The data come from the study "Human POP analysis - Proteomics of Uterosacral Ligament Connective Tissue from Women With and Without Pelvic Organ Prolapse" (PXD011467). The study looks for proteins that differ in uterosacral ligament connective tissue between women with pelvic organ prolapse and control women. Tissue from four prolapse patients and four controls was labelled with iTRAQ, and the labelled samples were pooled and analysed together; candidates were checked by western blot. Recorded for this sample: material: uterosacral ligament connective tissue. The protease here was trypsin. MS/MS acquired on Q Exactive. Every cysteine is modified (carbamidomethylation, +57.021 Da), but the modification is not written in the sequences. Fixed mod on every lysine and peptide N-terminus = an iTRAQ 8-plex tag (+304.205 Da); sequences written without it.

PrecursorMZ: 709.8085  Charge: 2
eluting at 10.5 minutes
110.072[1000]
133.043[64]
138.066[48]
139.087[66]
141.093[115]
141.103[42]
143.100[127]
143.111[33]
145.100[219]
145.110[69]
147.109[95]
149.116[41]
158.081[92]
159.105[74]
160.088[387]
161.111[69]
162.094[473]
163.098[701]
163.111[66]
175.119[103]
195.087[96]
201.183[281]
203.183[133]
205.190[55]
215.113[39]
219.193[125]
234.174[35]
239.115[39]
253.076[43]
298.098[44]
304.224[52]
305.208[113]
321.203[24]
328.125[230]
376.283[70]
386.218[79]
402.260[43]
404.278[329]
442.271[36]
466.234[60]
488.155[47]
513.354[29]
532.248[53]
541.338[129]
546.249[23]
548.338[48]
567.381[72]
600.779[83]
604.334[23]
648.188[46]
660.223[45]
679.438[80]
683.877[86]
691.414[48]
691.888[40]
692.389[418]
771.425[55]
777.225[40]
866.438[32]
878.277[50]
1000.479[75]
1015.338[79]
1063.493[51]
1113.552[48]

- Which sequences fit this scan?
  VHTECCHGD
Confidence: 0.99
Alternative assignments: none in contention

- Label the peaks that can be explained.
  {"immonium H": 110.07, "b1": 404.28, "y3": 328.13, "b2": 541.34, "b4++": 386.22, "y8": 1015.34, "a1": 376.28, "immonium C(cam)": 133.04, "b5++": 466.23, "b4": 771.43, "y7": 878.28, "y4": 488.16, "y5": 648.19, "y6": 777.23, "b6++": 546.25}

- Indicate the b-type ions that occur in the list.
  b1, b2, b4, b5 and b6.

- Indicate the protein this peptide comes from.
  Albumin (ALB, P02768), residues 265 to 273.

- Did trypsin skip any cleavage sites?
  No site was missed.

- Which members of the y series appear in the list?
  y3, y4, y5, y6, y7 and y8.